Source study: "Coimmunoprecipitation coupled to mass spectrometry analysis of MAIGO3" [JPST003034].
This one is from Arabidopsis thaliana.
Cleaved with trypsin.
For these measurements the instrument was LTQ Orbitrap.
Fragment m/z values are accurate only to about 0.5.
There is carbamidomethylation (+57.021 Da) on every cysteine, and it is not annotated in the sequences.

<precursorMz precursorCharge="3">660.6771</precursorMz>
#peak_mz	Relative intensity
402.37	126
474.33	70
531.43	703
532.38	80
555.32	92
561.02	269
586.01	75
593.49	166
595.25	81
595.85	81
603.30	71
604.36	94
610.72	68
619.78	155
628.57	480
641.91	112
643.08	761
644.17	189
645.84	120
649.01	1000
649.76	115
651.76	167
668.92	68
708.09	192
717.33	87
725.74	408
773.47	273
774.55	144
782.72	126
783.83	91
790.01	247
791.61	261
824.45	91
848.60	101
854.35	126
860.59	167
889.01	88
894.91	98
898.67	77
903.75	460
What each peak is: 531.43 [y(4)+], 628.57 [y(11)++], 903.75 [b(17)++], 725.74 [b(14)++], 773.47 [y(6)+], 561.02 [b(11)++], 791.61 [y(14)++], 790.01 [b(15)++], 860.59 [y(7)+], 774.55 [y(6)+ isotope], 854.35 [b(16)++], 402.37 [y(3)+], 604.36 [b(12)++], 532.38 [y(4)+ isotope], 474.33 [y(8)++], 668.92 [y(12)-H2O++]
Proposed peptide: ADVLNIVGHNSSLEEQVR
Posterior probability: 0.98
Mass error: +1.1 ppm
Matched intensity: 49%
Bond coverage: 9 of 17
Residues whose order the peaks leave open: A1-L4, N5-V7, G8-N10, L13-E14